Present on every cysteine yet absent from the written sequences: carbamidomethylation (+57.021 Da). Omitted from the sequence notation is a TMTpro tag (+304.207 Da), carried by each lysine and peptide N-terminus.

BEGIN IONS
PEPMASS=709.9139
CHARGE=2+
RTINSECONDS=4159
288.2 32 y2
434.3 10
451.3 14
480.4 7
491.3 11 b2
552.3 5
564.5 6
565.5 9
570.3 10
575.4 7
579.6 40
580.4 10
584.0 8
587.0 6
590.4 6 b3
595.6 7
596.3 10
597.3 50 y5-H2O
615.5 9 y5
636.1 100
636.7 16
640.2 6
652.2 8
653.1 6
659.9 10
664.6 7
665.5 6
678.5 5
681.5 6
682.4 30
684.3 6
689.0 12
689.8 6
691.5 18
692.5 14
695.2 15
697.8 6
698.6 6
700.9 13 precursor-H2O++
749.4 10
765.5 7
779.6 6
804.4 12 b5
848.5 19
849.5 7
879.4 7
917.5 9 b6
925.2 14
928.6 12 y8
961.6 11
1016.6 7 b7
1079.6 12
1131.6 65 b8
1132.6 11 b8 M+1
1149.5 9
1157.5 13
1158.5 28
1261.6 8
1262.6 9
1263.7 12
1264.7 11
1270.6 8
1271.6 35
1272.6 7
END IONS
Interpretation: ADVDVIVDLR (prob. 0.95)
PTMs: only the fixed ones; Monoisotopic mass: 1417.8101 Da; Precursor mass error: +2.2 ppm; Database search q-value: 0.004

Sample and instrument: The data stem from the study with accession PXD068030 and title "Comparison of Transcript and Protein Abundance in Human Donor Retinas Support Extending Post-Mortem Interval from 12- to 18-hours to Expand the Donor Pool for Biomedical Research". Sample origin: Homo sapiens. Digestion: trypsin. Fragmentation was carried out by CID, with Orbitrap Eclipse as the instrument. Fragment masses are of low resolution, good to about 0.5 m/z.